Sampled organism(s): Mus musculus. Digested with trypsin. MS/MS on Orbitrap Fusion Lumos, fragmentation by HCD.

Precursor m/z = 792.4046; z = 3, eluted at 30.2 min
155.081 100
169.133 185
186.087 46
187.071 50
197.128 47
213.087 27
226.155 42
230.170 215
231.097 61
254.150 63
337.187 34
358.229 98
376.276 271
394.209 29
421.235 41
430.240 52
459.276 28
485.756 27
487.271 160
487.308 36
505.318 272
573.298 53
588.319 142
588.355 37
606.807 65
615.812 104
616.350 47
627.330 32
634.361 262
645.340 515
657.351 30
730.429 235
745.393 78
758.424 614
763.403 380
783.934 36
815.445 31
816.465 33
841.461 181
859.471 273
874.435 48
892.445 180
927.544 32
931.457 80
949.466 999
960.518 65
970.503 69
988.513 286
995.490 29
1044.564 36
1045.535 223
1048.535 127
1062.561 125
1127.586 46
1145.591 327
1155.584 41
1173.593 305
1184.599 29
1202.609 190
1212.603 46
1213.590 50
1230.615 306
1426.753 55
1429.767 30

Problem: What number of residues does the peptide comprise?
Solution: 18 residues long.

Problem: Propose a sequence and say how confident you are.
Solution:
1. [TMT6plex]-QETGITEGQGPVGEEEEK[TMT6plex], probability 99%

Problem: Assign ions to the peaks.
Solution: 376.276 is y1 | 505.318 is y2 | 634.361 is y3 | 763.403 is y4 | 892.445 is y5 | 949.466 is y6 | 1048.535 is y7 | 1145.591 is y8 | 573.298 is y8^2 | 1202.609 is y9 | 358.229 is b1 | 487.271 is b2 | 588.319 is b3 | 645.340 is b4 | 758.424 is b5 | 859.471 is b6 | 988.513 is b7 | 1045.535 is b8 | 1173.593 is b9 | 1230.615 is b10 | 487.308 is y2-18 | 616.350 is y3-18 | 745.393 is y4-18 | 874.435 is y5-18 | 931.457 is y6-18 | 1127.586 is y8-18 | 1184.599 is y9-18 | 627.330 is b4-18 | 841.461 is b6-18 | 970.503 is b7-18 | 1155.584 is b9-18 | 1212.603 is b10-18 | 1213.590 is b10-17 | 459.276 is a2 | 730.429 is a5 | 960.518 is a7 | 155.081 is internal-GP | 169.133 is internal-PV-28 | 186.087 is internal-GQ | 187.071 is internal-EG | 197.128 is internal-PV | 213.087 is internal-ET-18 | 231.097 is internal-ET | 254.150 is internal-GPV | 230.170 is cleaved tag

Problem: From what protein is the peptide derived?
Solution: Density-regulated protein (Denr, Q9CQJ6), residues 76 to 93.